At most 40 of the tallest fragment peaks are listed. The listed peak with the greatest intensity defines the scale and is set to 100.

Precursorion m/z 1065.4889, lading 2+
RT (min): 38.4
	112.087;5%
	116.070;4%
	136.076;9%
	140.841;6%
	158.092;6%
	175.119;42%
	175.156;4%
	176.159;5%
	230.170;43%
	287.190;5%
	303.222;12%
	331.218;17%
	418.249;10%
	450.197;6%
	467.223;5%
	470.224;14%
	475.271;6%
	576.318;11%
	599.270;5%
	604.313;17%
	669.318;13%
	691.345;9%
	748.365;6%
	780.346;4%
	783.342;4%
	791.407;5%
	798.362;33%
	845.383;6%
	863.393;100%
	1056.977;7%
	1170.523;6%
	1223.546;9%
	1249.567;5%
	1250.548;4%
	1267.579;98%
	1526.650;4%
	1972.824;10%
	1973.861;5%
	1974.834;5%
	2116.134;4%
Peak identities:
| m/z | ion |
|---|---|
| 175.119 | y1 |
| 467.223 | y3 |
| 669.318 | y5 |
| 798.362 | y6 |
| 1170.523 | y10 |
| 1267.579 | y11 |
| 1526.650 | y14 |
| 331.218 | b1 |
| 418.249 | b2 |
| 475.271 | b3 |
| 604.313 | b4 |
| 691.345 | b5 |
| 748.365 | b6 |
| 863.393 | b7 |
| 158.092 | y1-NH3 |
| 450.197 | y3-NH3 |
| 780.346 | y6-H2O |
| 1249.567 | y11-H2O |
| 1250.548 | y11-NH3 |
| 845.383 | b7-H2O |
| 303.222 | a1 |
| 576.318 | a4 |
| 1056.977 | prec-NH3^2 |
| 470.224 | PGSLD internal |
| 599.270 | PGSLDE internal |
| 112.087 | imm R-NH3 |
| 136.076 | imm Y |
| 230.170 | tag ion |
Best match: (+229.16)-TSGESGDPGSLDETTYER [99%]
Elemental formula: C84[13C]4H137N22[15N]O38 | Bonds covered: 12 of 17 | Protein match: Frataxin, mitochondrial (FXN, G1T8N8) | Residues: 81-98 | Observed mass: 2128.963 Da | Stretches of unproven order: G9-D12, Y16-E17

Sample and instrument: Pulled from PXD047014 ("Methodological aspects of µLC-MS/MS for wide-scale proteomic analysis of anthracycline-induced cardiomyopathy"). Taxonomy: Oryctolagus cuniculus. The protein sample was treated with trypsin for digestion. Instrument and fragmentation method: Q Exactive, HCD.